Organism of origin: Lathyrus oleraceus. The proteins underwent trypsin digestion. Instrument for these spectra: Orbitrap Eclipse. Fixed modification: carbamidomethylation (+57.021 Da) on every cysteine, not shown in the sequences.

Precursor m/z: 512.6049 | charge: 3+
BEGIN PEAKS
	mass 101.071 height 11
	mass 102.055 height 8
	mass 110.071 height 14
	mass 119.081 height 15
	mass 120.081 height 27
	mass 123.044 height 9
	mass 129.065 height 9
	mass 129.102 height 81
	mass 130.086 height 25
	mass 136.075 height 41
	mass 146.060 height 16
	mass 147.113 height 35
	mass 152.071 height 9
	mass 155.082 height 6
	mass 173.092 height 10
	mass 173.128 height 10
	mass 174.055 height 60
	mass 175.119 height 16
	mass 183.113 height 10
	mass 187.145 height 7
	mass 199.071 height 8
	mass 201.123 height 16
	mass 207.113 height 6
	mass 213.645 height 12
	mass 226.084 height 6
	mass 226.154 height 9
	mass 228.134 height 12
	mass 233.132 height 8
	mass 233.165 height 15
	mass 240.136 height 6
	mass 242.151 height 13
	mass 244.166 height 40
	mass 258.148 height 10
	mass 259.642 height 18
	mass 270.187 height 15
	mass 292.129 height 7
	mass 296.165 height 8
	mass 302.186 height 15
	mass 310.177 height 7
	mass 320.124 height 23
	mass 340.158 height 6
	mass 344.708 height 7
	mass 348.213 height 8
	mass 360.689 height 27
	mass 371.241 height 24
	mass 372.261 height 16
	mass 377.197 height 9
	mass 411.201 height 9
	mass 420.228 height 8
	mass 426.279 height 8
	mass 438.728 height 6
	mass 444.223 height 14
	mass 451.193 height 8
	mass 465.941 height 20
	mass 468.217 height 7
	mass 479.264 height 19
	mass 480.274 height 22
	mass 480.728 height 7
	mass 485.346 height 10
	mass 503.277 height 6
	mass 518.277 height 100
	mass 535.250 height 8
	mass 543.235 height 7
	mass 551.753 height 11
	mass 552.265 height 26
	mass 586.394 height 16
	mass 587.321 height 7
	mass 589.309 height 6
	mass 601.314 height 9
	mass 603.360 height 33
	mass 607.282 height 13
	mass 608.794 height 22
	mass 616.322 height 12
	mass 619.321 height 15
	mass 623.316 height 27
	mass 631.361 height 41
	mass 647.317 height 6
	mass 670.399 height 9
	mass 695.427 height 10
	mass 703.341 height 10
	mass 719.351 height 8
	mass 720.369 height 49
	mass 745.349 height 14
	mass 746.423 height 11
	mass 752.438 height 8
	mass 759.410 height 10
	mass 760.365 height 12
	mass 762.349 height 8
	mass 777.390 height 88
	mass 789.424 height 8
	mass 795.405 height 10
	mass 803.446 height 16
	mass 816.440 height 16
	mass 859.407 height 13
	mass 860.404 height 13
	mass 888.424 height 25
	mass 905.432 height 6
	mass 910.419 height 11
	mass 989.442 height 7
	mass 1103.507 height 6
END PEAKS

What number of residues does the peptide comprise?
The peptide is 13 residues long.

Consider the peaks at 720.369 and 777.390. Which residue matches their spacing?
Between the peaks lies a gap of 57.021, matching glycine (G), for which the residue mass is 57.021.

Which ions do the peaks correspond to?
101.071  imm. Q
129.102  y1-H2O
130.086  y1-NH3
136.075  imm. Y
147.113  y1
259.642  b4++
310.177  y2
360.689  y6++
371.241  b3
411.201  internal-PANQ
420.228  y3-H2O
518.277  b4
535.250  y4-NH3
623.316  y5
631.361  b5
703.341  y6-NH3
720.369  y6
752.438  b7-CH4SO
760.365  y7-NH3
777.390  y7
816.440  b7
888.424  y8-NH3

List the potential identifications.
  TRLM[Oxidation]IQGPANQYK (prob. 99%)